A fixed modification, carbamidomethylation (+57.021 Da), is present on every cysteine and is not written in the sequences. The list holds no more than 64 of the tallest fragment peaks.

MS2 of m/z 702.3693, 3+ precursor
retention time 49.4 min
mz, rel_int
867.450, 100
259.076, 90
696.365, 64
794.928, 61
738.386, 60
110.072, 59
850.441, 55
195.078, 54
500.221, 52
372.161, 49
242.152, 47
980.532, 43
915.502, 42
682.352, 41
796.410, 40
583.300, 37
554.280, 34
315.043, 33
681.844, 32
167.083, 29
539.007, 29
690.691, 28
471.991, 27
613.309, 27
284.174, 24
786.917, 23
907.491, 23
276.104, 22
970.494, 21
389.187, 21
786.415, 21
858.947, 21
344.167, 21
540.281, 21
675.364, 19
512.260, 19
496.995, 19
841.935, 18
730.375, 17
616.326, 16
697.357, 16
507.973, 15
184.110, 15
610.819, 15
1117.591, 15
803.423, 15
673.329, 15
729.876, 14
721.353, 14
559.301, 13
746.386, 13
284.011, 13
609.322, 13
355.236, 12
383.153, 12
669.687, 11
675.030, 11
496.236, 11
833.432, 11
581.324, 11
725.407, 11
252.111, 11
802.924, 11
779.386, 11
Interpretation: QM(ox)LQLLMNHLANVANNHK (prob. 99%)
PTMs: oxidation on M2
Calculated mass: 2104.0670 Da
Bonds covered: 13 of 17
Source protein: Rho GTPase-activating protein 26 (ARHGAP26, Q9UNA1)
Protein's organism: Homo sapiens
Observed mass: 2104.086 Da
Assignments:
y2 +HK 284.174
y4 +NN 512.260
y5 +A 583.300
y7 +NV 796.410
y8 +A 867.450
y9 +L 980.532
y10 +H 1117.591
y10(2+) 559.301
y11(2+) +N 616.326
y12(2+) +M 681.844
y13(2+) +L 738.386
y14(2+) +L 794.928
y16(2+) +LQ 915.502
b2 +QM(ox) 276.104
b3 +L 389.187
y7-17 779.386
y12-17(2+) 673.329
y13-17(2+) 729.876
y14-17(2+) 786.415
y15-17(2+) 850.441
b2-17 259.076
b3-17 372.161
b4-17 500.221
b5-17 613.309
b6-18 725.407
b8-18 970.494
b9-18(2+) 554.280
b10-18(2+) 610.819
prec-18(3+) 696.365
internal LQ 242.152
internal NH 252.111
internal LQL 355.236
internal MNH 383.153
internal LMNH 496.236
H immonium 110.072
y13-17(2+) M+1 730.375
y14-17(2+) M+1 786.917

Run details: The sample was prepared from Homo sapiens. Proteolysis: trypsin. Peptides were fragmented with HCD.